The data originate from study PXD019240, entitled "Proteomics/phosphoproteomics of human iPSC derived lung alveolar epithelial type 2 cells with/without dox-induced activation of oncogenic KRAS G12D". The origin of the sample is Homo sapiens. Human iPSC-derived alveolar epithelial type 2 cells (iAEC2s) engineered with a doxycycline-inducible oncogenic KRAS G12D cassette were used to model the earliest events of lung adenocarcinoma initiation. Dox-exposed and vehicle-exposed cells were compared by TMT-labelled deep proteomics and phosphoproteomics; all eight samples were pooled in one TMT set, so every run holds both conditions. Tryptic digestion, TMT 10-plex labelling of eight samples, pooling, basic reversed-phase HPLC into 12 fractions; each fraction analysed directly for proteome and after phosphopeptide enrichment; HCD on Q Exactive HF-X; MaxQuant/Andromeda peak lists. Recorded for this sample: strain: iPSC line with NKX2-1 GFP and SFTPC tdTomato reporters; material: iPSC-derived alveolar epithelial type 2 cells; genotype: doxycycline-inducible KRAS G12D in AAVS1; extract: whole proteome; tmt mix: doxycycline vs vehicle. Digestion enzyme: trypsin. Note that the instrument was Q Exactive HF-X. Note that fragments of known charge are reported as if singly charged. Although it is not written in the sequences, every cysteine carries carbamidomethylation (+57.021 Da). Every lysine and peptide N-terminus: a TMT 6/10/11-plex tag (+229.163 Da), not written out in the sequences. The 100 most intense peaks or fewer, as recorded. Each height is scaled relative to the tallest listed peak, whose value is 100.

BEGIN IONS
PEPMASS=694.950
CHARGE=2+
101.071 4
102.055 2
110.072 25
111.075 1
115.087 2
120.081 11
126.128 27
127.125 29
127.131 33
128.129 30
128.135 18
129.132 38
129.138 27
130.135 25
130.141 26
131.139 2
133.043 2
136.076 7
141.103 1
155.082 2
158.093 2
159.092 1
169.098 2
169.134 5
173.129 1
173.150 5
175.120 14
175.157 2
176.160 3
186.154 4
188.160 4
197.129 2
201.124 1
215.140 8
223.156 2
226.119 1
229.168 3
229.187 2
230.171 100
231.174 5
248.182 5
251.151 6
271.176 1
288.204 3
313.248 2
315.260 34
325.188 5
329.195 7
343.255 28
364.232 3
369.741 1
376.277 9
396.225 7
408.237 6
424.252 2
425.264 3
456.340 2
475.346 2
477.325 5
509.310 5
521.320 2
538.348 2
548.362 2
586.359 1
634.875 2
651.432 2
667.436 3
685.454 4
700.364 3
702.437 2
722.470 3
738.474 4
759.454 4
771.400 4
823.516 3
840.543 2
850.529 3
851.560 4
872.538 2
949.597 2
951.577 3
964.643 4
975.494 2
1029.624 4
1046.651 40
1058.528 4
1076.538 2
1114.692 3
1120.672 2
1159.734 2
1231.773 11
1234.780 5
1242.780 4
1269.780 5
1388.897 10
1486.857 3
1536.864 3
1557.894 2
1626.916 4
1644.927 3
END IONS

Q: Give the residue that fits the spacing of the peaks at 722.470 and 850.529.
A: The gap equals 128.059 and corresponds to glutamine (Q), which has a residue mass of 128.059.

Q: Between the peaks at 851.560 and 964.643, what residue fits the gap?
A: The spacing of 113.083 matches leucine or isoleucine (L/I), whose residue mass is 113.084.

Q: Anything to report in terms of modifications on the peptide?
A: Modifications to report: none.

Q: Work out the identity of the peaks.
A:
ion	m/z
y1	175.120
y2	288.204
y3	425.264
y4	538.348
y5	651.432
y6	722.470
y7	850.529
y8	949.597
y9	1046.651
b1	343.255
b4	667.436
b5	738.474
b6	851.560
b7	964.643
y1-NH3	158.093
y2-NH3	271.176
y3-NH3	408.237
y4-NH3	521.320
y9-NH3	1029.624
a1	315.260
p	1388.897
internal PVQ	325.188
internal PVQA	396.225
internal PVQAL	509.310
Imm-Q	101.071
Imm-H	110.072
cleaved tag	230.171
tag reporter	126.128
tag reporter	127.125
tag reporter	127.131
tag reporter	128.129
tag reporter	128.135
tag reporter	129.132
tag reporter	129.138
tag reporter	130.135
tag reporter	130.141
tag reporter	131.139
Imm-H M+1	111.075
cleaved tag M+1	231.174

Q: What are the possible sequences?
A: IPVQALLHLR
Probability: 0.99

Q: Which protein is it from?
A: Guanine nucleotide-binding protein-like 1 (GNL1, P36915), residues 451 to 460.

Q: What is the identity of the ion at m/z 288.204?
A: The peak at m/z 288.204 comes from y2, that is, the last 2 residues (LR), charge 1+.

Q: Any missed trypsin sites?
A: None.

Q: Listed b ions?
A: b1, b4, b5, b6 and b7.